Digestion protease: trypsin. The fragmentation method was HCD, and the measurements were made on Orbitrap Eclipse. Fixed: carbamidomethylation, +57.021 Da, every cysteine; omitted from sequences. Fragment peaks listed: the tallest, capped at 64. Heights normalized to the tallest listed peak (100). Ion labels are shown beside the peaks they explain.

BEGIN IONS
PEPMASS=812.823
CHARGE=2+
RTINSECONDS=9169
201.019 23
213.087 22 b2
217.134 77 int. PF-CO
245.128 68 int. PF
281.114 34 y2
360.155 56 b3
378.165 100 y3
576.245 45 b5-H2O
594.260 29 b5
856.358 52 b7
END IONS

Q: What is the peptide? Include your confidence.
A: DPFSFDFFEDPFD [firm, 99%]

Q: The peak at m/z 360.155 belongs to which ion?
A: m/z 360.155, ion b3, the first 3 residues (DPF), charge 1+.

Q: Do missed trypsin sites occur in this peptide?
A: None were missed.

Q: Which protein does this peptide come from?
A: DnaJ homolog subfamily B member 6 (LOC100758507, A0A9J7H5T8), residues 108 to 120; it is shared, with other genes numbering 4.

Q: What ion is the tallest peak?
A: The peak at m/z 378.165 comes from y3, that is, the last 3 residues (PFD), charge 1+.